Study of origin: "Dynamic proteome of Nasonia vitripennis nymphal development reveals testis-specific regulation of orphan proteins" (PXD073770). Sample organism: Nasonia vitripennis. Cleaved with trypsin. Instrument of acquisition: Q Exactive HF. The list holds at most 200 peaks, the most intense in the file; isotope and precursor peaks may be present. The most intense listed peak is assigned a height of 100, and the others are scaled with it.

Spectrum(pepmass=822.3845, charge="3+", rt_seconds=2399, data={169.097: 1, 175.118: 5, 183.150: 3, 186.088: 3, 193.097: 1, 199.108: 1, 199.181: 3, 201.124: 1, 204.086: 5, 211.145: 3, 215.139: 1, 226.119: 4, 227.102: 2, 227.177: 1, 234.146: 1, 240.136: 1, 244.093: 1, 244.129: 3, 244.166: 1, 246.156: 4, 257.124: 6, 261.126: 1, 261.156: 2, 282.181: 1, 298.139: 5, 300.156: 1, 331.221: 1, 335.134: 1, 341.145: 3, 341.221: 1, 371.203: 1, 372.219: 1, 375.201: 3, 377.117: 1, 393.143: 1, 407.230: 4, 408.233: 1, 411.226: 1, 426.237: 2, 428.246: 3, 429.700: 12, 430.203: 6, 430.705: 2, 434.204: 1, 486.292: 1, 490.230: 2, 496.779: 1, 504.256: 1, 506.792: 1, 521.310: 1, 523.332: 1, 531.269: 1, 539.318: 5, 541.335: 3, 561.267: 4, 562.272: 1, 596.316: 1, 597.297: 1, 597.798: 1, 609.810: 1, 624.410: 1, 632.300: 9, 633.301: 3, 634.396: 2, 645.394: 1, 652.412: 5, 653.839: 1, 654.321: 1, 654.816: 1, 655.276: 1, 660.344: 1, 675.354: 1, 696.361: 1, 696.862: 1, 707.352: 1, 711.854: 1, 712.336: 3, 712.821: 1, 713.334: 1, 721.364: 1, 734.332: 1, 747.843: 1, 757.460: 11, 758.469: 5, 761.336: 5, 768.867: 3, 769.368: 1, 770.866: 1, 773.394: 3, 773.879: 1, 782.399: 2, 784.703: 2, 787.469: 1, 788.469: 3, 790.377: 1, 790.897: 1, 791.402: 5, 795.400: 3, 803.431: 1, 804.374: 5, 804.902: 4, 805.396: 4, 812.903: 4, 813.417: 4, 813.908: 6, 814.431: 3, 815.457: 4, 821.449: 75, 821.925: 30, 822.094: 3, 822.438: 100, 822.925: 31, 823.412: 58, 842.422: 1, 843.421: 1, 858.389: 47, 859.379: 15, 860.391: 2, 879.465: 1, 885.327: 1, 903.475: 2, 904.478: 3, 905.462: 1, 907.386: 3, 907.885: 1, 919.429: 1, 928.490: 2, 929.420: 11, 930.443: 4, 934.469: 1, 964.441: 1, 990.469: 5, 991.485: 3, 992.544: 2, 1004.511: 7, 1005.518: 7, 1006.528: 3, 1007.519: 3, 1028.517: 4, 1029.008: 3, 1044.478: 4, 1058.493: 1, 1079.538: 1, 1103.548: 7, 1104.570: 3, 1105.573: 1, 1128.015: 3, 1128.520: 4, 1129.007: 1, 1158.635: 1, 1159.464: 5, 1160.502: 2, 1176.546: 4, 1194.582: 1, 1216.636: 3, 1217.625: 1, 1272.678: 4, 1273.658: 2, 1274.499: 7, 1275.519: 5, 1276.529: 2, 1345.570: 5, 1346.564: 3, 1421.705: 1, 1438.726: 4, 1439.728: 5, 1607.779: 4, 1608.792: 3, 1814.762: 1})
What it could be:
#1 LPAEKLPQDQADDDAPEAADEAR (99%)
Modifications: none | Error: -1.5 ppm | Share of listed intensity explained: 28% | Backbone bonds with an ion: 20 of 22 | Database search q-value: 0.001 | Organism: Nasonia vitripennis | Residues the ladder does not order: P7-D9
Peak identities: int PA = 169.097; y1 = 175.118; a2 = 183.150; int PE-CO = 199.108; b2 = 211.145; int PQ = 226.119; int PE = 227.102; int QD = 244.093; y2 = 246.156; b5-H2O++ = 261.156; b3 = 282.181; int PAE = 298.139; int PQD = 341.145; y3 = 375.201; b4 = 411.226; int PAEK = 426.237; y8++ = 429.700; y8++ iso1 = 430.203; y8++ iso2 = 430.705; y4 = 490.230; b9++ = 496.779; b5-H2O = 521.310; b5 = 539.318; y5 = 561.267; y5 iso1 = 562.272; b11++ = 596.316; a6 = 624.410; y6 = 632.300; y6 iso1 = 633.301; b6-H2O = 634.396; b6 = 652.412; b12++ = 653.839; y7 = 761.336; b14++ = 768.867; b14++ iso1 = 769.368; b15++ = 804.374; y8 = 858.389; y17++ = 907.386; y17++ iso1 = 907.885; y9 = 929.420; b9 = 992.544; y10 = 1044.478; y21++ = 1128.015; y21++ iso1 = 1128.520; y11 = 1159.464; y22++ = 1176.546; y12 = 1274.499; y13 = 1345.570; y13 iso1 = 1346.564; b13 = 1421.705; b15 = 1607.779; b15 iso1 = 1608.792